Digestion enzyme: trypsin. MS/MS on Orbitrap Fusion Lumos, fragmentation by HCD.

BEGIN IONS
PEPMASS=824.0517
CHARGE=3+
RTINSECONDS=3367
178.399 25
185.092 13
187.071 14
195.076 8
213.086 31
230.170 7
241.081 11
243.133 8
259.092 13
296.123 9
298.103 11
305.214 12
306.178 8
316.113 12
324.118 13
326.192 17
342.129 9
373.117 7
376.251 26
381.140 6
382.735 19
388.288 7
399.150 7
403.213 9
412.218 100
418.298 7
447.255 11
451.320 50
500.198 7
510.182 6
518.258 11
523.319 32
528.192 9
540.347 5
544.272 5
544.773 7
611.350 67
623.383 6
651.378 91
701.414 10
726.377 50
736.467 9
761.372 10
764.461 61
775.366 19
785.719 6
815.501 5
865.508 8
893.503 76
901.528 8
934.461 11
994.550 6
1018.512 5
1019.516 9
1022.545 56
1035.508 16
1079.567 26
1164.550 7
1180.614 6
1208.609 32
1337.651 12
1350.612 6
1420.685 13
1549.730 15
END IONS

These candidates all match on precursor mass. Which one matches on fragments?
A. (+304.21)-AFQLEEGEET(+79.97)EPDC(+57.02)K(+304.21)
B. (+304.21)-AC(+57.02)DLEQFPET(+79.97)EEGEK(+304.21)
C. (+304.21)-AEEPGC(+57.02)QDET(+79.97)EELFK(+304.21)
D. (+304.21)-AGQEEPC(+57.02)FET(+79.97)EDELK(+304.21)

A fits best.

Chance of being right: 0.99
Peak annotations:
| m/z | ion |
|---|---|
| 412.22 | y4++ |
| 651.38 | b3+ |
| 893.50 | b5+ |
| 611.35 | y2+ |
| 764.46 | b4+ |
| 1022.55 | b6+ |
| 726.38 | y3+ |
| 451.32 | y1+ |
| 523.32 | b2+ |
| 1208.61 | b8+ |
| 213.09 | internal-PD |
| 376.25 | b1+ |
| 1079.57 | b7+ |
| 1035.51 | y6-H3PO4+ |
| 1549.73 | b11-H3PO4+ |
| 187.07 | internal-EG |
| 259.09 | internal-EE |
| 1420.69 | b10-H3PO4+ |
| 185.09 | internal-PD-CO |
| 324.12 | internal-EPD-H2O |
| 305.21 | intact tag |
| 316.11 | internal-EEG |
| 1337.65 | b9+ |
| 298.10 | internal-EEG-H2O |
| 934.46 | y5-H2O+ |
| 241.08 | internal-EE-H2O |
| 518.26 | y6-H3PO4++ |
| 403.21 | y4-H2O++ |
| 342.13 | internal-EPD |
| 736.47 | a4+ |
| 243.13 | internal-LE |
| 865.51 | a5+ |
| 306.18 | y2++ |
| 1164.55 | y7-H3PO4+ |
| 373.12 | internal-PDC(+57.02) |
| 623.38 | a3+ |
| 1180.61 | a8+ |
| 994.55 | a6+ |
| 1350.61 | y9-H3PO4+ |